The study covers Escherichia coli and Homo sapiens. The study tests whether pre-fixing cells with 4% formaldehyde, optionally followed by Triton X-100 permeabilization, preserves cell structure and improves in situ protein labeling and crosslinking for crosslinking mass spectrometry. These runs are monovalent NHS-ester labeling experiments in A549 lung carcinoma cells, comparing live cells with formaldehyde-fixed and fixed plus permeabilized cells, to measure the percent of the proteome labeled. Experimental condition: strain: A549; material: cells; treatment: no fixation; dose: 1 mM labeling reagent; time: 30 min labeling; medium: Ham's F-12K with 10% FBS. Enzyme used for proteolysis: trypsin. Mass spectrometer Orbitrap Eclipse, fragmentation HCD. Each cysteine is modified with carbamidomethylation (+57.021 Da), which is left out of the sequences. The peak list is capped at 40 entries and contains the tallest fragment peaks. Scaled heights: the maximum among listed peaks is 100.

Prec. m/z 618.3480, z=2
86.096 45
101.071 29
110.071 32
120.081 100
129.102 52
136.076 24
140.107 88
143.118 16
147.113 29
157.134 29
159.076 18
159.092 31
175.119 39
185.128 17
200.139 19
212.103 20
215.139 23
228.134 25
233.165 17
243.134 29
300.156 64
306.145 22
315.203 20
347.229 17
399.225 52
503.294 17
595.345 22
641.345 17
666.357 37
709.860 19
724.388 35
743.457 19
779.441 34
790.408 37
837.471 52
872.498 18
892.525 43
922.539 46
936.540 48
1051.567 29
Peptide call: K(prop)DVLETFTVK
Probability: 80%
Could also be: (prop)-KDVLETFTVK (10%)
Positional isomers that this scan does not fully resolve.
Protein match: CD9 antigen (CD9, P21926)
Taxon: Homo sapiens
Neutral mass: 1234.681 Da
Annotation, assuming the first: {"86.096": "imm(L/I)", "120.081": "imm(F)", "129.102": "y1-H2O", "147.113": "y1", "157.134": "a1", "215.139": "int. LE-CO", "243.134": "int. LE", "300.156": "b2", "347.229": "y3", "399.225": "b3", "595.345": "y5", "641.345": "b5", "724.388": "y6", "837.471": "y7", "936.540": "y8", "1051.567": "y9"}